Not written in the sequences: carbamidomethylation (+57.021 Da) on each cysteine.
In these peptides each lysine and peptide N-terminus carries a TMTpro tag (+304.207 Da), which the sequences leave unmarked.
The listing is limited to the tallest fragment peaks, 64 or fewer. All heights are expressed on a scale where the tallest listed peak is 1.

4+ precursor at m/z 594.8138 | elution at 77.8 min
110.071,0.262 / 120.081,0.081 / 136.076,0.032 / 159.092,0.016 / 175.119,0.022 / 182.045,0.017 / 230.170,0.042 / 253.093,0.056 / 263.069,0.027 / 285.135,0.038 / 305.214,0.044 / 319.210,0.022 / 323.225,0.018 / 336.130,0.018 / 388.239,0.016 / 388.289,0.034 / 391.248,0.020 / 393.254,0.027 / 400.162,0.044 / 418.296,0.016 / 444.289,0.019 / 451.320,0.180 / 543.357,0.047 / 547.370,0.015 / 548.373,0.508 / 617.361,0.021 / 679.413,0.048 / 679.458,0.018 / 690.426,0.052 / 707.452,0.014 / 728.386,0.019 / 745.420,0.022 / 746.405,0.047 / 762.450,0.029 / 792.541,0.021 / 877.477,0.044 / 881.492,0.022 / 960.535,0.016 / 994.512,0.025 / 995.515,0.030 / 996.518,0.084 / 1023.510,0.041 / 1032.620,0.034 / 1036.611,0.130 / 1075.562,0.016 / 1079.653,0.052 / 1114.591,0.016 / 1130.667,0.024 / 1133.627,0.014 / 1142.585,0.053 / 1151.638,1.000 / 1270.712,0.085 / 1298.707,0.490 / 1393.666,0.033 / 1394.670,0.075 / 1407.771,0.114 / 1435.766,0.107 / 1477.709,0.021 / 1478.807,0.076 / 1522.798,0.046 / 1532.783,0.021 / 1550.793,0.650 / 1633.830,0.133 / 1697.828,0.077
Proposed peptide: RVFITDDFHDM(ox)MPK (confidence 98%)
Mods: oxidation on M11 | Theoretical neutral mass: 2375.2263 Da | Share of listed intensity explained: 80% | Backbone bonds with an ion: 9 of 13 | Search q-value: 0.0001 | From protein: Endoplasmin (Hsp90b1, P08113) | Taxon: Mus musculus | Neutral mass: 2375.226 Da
Fragment ions:
| m/z | ion |
|---|---|
| 451.320 | y1+ |
| 548.373 | y2+ |
| 679.413 | y3+ |
| 707.452 | b3+ |
| 1036.611 | b6+ |
| 1151.638 | b7+ |
| 1298.707 | b8+ |
| 1435.766 | b9+ |
| 1550.793 | b10+ |
| 1697.828 | b11+ |
| 762.450 | y4-CH4SO+ |
| 877.477 | y5-CH4SO+ |
| 543.357 | b2-NH3+ |
| 690.426 | b3-NH3+ |
| 1133.627 | b7-H2O+ |
| 1532.783 | b10-H2O+ |
| 1633.830 | b11-CH4SO+ |
| 679.458 | a3+ |
| 1270.712 | a8+ |
| 1407.771 | a9+ |
| 1522.798 | a10+ |
| 253.093 | internal-HD |
| 263.069 | internal-DM(ox) |
| 285.135 | internal-FH |
| 400.162 | internal-DFH |
| 110.071 | immonium H |
| 120.081 | immonium F |
| 305.214 | tag ion |

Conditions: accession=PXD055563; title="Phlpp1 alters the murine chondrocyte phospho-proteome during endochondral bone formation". The sample under study is from Mus musculus. Sample conditions: material: chondrocytes; extract: total protein (unenriched); fraction: 08. Proteins were digested with trypsin. Recorded on Orbitrap Fusion Lumos.